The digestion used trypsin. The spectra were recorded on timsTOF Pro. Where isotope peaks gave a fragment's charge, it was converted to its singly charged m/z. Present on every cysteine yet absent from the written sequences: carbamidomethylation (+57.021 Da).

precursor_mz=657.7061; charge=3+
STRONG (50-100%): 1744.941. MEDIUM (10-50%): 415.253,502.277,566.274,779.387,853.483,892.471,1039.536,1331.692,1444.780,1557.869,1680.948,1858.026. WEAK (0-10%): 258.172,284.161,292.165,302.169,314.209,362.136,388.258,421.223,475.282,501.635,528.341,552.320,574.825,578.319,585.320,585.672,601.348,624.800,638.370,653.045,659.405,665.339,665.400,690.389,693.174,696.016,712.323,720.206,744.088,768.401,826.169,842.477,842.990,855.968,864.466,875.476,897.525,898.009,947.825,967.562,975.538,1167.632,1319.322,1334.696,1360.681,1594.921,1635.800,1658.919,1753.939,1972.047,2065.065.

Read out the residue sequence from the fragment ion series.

The precursor at m/z 657.7061, charge 3+, has a neutral mass of 1970.096 Da.

The y series goes from the C-terminus, and its starting value is water plus a proton (19.018):
y? 566.274: +547.256 = an unassigned stretch
y? 665.339: +99.065 = V
y? 779.387: +114.048 = N
y? 892.471: +113.084 = L/I
y? 1039.536: +147.065 = F
y? 1167.632: +128.096 = K
y? 1744.941: +577.309 = an unassigned stretch
y? 1858.026: +113.085 = L/I
What is left from the last y ion to MH+: 113.08 = L/I

The b ladder begins at 1.007 (a proton) and is read from the N-terminus:
b? 314.209: +313.202 = an unassigned stretch
b? 415.253: +101.044 = T
b? 528.341: +113.088 = L/I

Between the cleavages of b 314.209 and y 1744.941, by the precursor mass: 87.04 = S
Between the cleavages of b 528.341 and y 1167.632, by the precursor mass: 276.14 = a mass that would fit L/I + Y

So far the sequence reads LLSTL{276.14}KFLNV{547.256}, with masses in place of the unread parts. Mass does not tell L from I, so L stands for either.

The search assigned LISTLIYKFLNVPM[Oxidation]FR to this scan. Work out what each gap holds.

- IY: calculated 276.147, observed 276.14
- PM[Oxidation]FR: calculated 547.258, observed 547.256
Total: 1970.106 Da calculated, 1970.096 Da from the precursor.

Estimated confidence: 99%
Peak annotations: y4 at 566.274, y5 at 665.339, y6 at 779.387, y7 at 892.471, y8 at 1039.536, y9 at 1167.632, y14 at 1744.941, y15 at 1858.026, b3 at 314.209, b4 at 415.253, b5 at 528.341, y4-64 at 502.277, y5-64 at 601.348, y8-64 at 975.538, y14-64 at 1680.948, y14-17^2 at 864.466, internal-IST-18 at 284.161, internal-YK at 292.165, internal-IST at 302.169, internal-IYKF at 552.320